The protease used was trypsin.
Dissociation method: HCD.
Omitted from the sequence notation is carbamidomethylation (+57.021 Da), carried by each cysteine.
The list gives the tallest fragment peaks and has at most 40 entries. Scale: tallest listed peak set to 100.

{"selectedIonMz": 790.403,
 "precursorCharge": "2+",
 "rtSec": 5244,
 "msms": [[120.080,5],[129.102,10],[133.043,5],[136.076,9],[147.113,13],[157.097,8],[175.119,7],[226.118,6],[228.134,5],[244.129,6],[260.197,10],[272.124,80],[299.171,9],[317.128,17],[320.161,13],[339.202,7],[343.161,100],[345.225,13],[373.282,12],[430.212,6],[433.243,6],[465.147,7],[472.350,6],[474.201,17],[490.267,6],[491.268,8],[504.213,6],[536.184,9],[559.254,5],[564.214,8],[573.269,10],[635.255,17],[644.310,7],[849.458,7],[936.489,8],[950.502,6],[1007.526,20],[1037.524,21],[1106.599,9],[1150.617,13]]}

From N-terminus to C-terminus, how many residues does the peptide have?
Residues: 14.

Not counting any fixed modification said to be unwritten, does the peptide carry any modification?
Yes. The peptide carries the following: carbamylation on the N-terminus.

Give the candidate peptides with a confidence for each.
[Carbamyl]-DLAMVASDMMVLLK (90%)

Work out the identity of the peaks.
129.10: y1-H2O
147.11: y1
244.13: a2
260.20: y2
272.12: b2
343.16: b3
373.28: y3
465.15: int. SDMM
472.35: y4
474.20: b4
573.27: b5
644.31: b6
849.46: y7
936.49: y8
1007.53: y9
1106.60: y10

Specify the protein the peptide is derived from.
Retinoid-inducible serine carboxypeptidase (SCPEP1, Q9HB40), residues 134 to 147.

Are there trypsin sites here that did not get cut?
Count: 0.

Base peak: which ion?
The peak at m/z 343.161 comes from b3, that is, the first 3 residues (DLA), charge 1+.

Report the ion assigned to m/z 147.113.
m/z 147.113, ion y1, the last residue (K), charge 1+.